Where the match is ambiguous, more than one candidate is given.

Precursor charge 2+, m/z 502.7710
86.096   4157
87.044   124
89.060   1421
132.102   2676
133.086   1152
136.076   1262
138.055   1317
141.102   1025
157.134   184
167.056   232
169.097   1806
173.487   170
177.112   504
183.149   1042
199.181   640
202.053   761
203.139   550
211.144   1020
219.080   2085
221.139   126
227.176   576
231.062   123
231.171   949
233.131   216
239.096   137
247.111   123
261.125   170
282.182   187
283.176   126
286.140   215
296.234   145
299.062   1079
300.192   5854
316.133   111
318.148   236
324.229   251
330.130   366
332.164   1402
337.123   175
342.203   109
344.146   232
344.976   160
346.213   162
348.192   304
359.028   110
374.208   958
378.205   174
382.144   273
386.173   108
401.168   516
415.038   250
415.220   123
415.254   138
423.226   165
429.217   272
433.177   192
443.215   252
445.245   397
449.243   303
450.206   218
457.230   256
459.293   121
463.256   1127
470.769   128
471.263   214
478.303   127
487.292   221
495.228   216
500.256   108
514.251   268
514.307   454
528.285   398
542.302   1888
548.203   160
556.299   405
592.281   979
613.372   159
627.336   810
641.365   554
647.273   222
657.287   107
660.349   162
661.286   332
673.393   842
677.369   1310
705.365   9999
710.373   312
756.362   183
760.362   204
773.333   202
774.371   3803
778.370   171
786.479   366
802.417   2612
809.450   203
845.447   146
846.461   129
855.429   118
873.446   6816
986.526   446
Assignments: 132.102 is y1 | 231.171 is y2 | 378.205 is y3 | 449.243 is y4 | 778.370 is y7 | 227.176 is b2 | 342.203 is b3 | 457.230 is b4 | 556.299 is b5 | 627.336 is b6 | 774.371 is b7 | 873.446 is b8 | 760.362 is y7-H2O | 710.373 is b7-CH4SO | 756.362 is b7-H2O | 855.429 is b8-H2O | 199.181 is a2 | 845.447 is a8 | 470.769 is precursor-CH4SO^2 | 286.140 is int. DVA | 318.148 is int. VAM(+15.99) | 330.130 is int. DDV | 344.146 is int. LDD | 401.168 is int. DDVA | 433.177 is int. DVAM(+15.99) | 443.215 is int. LDDV | 86.096 is L/I immonium
Matches:
* ILDDVAM(+15.99)VL | 0.99
Mods: oxidation on M7 | Error: +1.5 ppm | Intensity explained: 32% | Bond coverage: 7 of 8 | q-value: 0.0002 | Organism: Homo sapiens
Probably mixed in: AM(+15.99)LPIYPAI (2+), giving 203.139 is y2 | 219.080 is b2 | 300.192 is y3 | 332.164 is b3 | 429.217 is b4 | 463.256 is y4 | 542.302 is b5 | 673.393 is y6 | 705.365 is b6 | 786.479 is y7 | 802.417 is b7

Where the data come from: Taxon: Homo sapiens. Recorded for this sample: run type: fraction series; strain: SK-N-MC expressing HLA-A*02:01; material: cells; health: Ewing sarcoma; treatment: untreated; extract: HLA class I peptides (bb7.2 immunoprecipitation); fraction: 4. Keep in mind that nobody digested this sample with a protease before measuring it. Instrument: Orbitrap Fusion.